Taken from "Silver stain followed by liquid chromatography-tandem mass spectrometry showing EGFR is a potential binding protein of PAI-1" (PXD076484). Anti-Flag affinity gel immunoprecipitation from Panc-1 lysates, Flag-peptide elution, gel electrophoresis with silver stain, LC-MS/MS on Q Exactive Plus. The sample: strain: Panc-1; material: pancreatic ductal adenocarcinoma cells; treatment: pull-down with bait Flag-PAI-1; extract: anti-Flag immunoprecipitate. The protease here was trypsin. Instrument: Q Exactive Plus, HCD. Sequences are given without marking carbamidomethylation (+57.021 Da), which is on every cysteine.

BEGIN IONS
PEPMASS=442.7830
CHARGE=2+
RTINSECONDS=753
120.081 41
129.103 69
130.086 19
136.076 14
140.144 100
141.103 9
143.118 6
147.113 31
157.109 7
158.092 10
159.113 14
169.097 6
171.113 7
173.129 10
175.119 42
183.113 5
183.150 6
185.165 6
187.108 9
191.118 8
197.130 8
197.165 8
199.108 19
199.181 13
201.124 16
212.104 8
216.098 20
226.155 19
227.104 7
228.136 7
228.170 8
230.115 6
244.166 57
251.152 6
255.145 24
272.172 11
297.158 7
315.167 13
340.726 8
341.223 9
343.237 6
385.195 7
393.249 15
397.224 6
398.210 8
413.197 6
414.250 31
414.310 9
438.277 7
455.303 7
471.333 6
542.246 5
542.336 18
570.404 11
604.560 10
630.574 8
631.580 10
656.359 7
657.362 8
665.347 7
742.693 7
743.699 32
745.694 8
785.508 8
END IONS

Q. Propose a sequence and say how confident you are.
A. SLNKVVPK
Est. probability: 99%

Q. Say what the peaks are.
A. 129.103 (y1-H2O); 130.086 (y1-NH3); 147.113 (y1); 173.129 (a2); 183.113 (b2-H2O); 201.124 (b2); 226.155 (y2-H2O); 244.166 (y2); 297.158 (b3-H2O); 315.167 (b3); 343.237 (y3); 542.336 (b5); 570.404 (y5)

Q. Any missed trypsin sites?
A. Missed cleavage count: 1; located after K4.

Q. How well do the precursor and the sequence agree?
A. We calculate m/z 442.7818, so the error is +2.6 ppm.

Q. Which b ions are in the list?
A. b2, b3 and b5.

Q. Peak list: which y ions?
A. y1, y2, y3 and y5.